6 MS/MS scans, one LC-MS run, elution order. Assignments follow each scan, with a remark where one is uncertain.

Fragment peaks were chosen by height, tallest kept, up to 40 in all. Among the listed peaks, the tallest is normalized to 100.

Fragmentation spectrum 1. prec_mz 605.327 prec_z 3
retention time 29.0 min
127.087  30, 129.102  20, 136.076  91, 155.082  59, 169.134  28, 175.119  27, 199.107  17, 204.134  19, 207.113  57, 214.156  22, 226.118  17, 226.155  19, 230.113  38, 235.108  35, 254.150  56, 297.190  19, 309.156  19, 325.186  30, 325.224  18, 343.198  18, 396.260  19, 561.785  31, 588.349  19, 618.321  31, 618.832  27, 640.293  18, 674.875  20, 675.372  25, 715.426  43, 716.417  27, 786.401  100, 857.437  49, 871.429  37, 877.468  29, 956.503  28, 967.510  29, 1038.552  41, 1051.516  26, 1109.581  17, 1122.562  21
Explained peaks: 204.134 = y(2) +GK | 877.468 = y(8) | 1051.516 = y(10) +SS | 1122.562 = y(11) +A | 561.785 = y(11)^2 | 618.321 = y(12)^2 +L | 674.875 = y(13)^2 +L | 235.108 = b(2) +YA | 129.102 = y(1)-H2O | 207.113 = a(2) | 325.186 = internal TQL-H2O | 343.198 = internal TQL | 136.076 = Y immonium | 675.372 = y(13)^2 M+1
Peptide call: YATQLLASSPERGPHGK selected as M+2 - 0.85; else something else - 0.15

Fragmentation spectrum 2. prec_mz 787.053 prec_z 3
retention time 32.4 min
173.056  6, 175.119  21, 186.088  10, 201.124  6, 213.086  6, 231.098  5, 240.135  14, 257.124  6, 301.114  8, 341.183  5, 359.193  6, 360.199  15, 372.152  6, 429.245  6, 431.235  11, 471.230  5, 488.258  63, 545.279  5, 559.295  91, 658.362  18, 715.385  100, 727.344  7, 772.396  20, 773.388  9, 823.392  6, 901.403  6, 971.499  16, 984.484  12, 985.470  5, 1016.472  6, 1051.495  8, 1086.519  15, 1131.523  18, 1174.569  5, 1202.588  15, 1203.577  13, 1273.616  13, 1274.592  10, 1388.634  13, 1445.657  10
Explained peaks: none
Peptide call: unknown

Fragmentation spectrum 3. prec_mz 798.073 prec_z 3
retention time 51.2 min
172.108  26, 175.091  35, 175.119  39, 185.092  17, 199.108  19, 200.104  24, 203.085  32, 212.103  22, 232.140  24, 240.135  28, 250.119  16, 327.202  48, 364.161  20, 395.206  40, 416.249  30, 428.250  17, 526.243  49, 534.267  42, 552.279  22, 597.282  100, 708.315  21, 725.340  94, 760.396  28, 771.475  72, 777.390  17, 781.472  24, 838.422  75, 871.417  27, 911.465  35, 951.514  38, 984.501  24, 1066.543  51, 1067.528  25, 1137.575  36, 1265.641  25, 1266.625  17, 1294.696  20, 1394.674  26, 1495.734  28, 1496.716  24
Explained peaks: 175.119 = y(1) +R | 232.140 = y(2) +G | 395.206 = y(3) +Y | 526.243 = y(4) +M | 597.282 = y(5) +A | 725.340 = y(6) +Q | 838.422 = y(7) +L | 951.514 = y(8) +L | 1066.543 = y(9) +D | 1137.575 = y(10) +A | 1265.641 = y(11) +Q | 1394.674 = y(12) +E | 1495.734 = y(13) +T | 911.465 = y(16)^2 +PTK | 212.103 = b(3) +GGP | 777.390 = b(16)^2 | 708.315 = y(6)-NH3 | 552.279 = b(7)-H2O | 172.108 = internal QA-CO | 175.091 = internal AM-CO | 185.092 = internal PS | 199.108 = internal PT | 200.104 = internal QA | 203.085 = internal AM | 327.202 = internal PTK | 428.250 = internal PTKT
Peptide call: GGPSTGLPTKTEQADLLQAMYGR selected as M+1 - 0.99

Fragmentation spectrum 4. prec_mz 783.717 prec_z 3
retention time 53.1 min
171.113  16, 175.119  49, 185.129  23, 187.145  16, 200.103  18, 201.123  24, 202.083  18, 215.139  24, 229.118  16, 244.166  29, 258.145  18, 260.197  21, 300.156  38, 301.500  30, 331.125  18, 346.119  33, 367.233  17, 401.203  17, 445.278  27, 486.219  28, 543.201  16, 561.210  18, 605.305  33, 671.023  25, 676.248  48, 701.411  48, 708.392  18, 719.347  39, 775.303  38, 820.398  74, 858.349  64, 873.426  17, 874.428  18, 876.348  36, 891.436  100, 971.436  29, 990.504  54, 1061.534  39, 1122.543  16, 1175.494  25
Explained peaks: 260.197 = y(2) +IK | 445.278 = y(4) +GQ | 605.305 = y(5) +C[Carbamidomethyl] | 719.347 = y(6) +N | 820.398 = y(7) +T | 891.436 = y(8) +A | 990.504 = y(9) +V | 1061.534 = y(10) +A | 202.083 = b(2) +[Carbamidomethyl]-SG | 331.125 = b(3) +E | 561.210 = b(5) +TE | 676.248 = b(6) +D | 775.303 = b(7) +V | 876.348 = b(8) +T | 1175.494 = b(11) +IAD | 873.426 = y(8)-H2O | 543.201 = b(5)-H2O | 858.349 = b(8)-H2O | 971.436 = b(9)-H2O | 171.113 = internal AV | 185.129 = internal IA | 187.145 = internal TI-CO | 201.123 = internal VT | 215.139 = internal TI | 229.118 = internal DL | 300.156 = internal IAD | 346.119 = internal C[Carbamidomethyl]GQ | 401.203 = internal TIAD | 874.428 = y(8)-H2O M+1
Peptide call: [Carbamidomethyl]-SGETEDVTIADLAVATNC[Carbamidomethyl]GQIK - 0.70; else something else - 0.30

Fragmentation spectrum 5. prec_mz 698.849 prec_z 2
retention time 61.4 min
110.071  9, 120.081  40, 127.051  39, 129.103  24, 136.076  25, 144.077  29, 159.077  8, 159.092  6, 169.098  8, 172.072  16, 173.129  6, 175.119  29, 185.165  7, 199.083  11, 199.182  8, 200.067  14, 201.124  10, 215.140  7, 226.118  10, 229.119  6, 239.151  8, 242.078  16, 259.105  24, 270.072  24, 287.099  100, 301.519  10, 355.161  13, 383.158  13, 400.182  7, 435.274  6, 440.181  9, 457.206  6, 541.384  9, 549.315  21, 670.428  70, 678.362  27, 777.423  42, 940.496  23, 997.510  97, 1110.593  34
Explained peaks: 175.119 = y(1) +R | 435.274 = y(3) +FL | 549.315 = y(4) +N | 678.362 = y(5) +E | 777.423 = y(6) +V | 940.496 = y(7) +Y | 997.510 = y(8) +G | 1110.593 = y(9) +L | 172.072 = b(1) +[Carbamidomethyl]-N | 287.099 = b(2) +D | 400.182 = b(3) +L | 457.206 = b(4) +G | 270.072 = b(2)-NH3 | 383.158 = b(3)-NH3 | 440.181 = b(4)-NH3 | 144.077 = a(1) | 259.105 = a(2) | 201.124 = internal DL-CO | 229.119 = internal DL | 120.081 = F immonium | 136.076 = Y immonium
Peptide call: [Carbamidomethyl]-NDLGYVENFLR - 0.75; else ND[Carbamidomethyl]LGYVENFLR - 0.05; else something else - 0.20

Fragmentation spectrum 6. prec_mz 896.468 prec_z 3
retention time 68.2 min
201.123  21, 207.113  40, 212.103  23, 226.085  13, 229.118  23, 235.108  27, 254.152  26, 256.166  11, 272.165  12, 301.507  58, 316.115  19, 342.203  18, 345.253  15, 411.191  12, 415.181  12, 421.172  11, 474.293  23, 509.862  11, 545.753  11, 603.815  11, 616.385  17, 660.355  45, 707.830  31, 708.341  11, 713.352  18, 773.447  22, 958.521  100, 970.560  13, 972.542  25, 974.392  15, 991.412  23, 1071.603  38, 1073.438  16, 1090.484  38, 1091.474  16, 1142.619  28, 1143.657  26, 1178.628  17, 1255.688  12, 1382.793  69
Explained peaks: 345.253 = y(3) +VVK | 474.293 = y(4) +E | 660.355 = y(6) +GE | 773.447 = y(7) +L | 958.521 = y(9) +GQ | 1071.603 = y(10) +L | 235.108 = b(2) +AY | 421.172 = b(4) +AD | 991.412 = b(10) | 1090.484 = b(11) +V | 974.392 = b(10)-NH3 | 1073.438 = b(11)-NH3 | 207.113 = a(2) | 201.123 = internal EV-CO | 229.118 = internal EV | 256.166 = internal AIA | 316.115 = internal GEE | 415.181 = internal GEEV
Peptide call: AYADANEANAVIGTAIALGQLGEEVVK - 0.90

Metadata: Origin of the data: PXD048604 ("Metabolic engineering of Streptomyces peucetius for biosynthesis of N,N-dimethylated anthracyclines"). The sample derives from Streptomyces peucetius subsp. caesius. Proteins were subjected to digestion with trypsin. The mass spectrometer used was Q Exactive HF, with HCD as the fragmentation method.